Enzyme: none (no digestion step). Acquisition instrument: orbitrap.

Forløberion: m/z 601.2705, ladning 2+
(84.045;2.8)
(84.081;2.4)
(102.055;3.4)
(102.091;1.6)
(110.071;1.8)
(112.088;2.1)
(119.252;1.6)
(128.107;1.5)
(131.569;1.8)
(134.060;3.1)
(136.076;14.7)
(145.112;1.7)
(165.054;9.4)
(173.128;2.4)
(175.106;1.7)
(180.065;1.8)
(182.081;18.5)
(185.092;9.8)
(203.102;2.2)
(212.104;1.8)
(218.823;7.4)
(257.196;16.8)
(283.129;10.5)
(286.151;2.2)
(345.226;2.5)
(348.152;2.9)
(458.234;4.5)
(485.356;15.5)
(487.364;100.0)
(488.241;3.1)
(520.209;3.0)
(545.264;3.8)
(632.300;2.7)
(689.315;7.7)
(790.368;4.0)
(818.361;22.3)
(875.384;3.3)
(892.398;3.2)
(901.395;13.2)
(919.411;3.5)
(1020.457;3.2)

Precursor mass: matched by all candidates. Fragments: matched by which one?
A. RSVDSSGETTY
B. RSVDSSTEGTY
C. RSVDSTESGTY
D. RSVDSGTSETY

Option A.

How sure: very high
Fragment ions:
* 84.045 = imm(E-H2O)
* 102.055 = imm(E)
* 112.088 = imm(R-NH3)
* 136.076 = imm(Y)
* 182.081 = y1
* 283.129 = y2
* 458.234 = b4
* 545.264 = b5
* 632.300 = b6
* 689.315 = b7
* 790.368 = a8
* 818.361 = b8
* 901.395 = b9-H2O
* 919.411 = b9
* 1020.457 = b10